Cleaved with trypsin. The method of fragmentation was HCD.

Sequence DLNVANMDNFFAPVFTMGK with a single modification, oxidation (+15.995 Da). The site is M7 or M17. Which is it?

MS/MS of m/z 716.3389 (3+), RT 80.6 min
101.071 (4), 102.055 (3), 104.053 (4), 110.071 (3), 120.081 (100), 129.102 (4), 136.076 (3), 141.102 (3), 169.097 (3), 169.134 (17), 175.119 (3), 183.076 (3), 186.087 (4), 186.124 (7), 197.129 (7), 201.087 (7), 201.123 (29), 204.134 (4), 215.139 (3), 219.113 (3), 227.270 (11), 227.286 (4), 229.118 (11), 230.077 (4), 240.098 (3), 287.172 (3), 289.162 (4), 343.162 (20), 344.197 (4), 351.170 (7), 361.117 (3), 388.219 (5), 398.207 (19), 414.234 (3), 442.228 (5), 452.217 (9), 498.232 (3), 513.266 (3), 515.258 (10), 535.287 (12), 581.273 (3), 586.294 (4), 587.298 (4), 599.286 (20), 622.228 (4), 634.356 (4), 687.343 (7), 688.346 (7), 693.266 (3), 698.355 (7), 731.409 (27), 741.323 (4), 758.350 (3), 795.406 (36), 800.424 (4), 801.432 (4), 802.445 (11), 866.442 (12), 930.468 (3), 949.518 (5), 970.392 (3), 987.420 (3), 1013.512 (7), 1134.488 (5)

M17 is the modified position, so the peptide reads DLNVANMDNFFAPVFTM[Oxidation]GK. Compatible with y7^2 at 398.207, y5 at 599.286 and y7 at 795.406: M17. Not compatible: M7.

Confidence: confident, 99%
What each peak is: 204.134 (y2); 351.170 (y3); 452.217 (y4); 599.286 (y5); 698.355 (y6); 795.406 (y7); 398.207 (y7^2); 866.442 (y8); 1013.512 (y9); 229.118 (b2); 343.162 (b3); 442.228 (b4); 513.266 (b5); 758.350 (b7); 987.420 (b9); 1134.488 (b10); 129.102 (y1-H2O); 186.124 (y2-H2O); 287.172 (y3-CH4SO); 388.219 (y4-CH4SO); 535.287 (y5-CH4SO); 581.273 (y5-H2O); 634.356 (y6-CH4SO); 731.409 (y7-CH4SO); 802.445 (y8-CH4SO); 949.518 (y9-CH4SO); 741.323 (b7-NH3); 970.392 (b9-NH3); 201.123 (a2); 414.234 (a4); 141.102 (int. AP-CO); 169.097 (int. AP); 169.134 (int. PV-CO); 186.087 (int. AN); 197.129 (int. PV); 219.113 (int. FA); 230.077 (int. DN); 344.197 (int. PVF); 361.117 (int. NMD); 104.053 (M immonium); 120.081 (F immonium)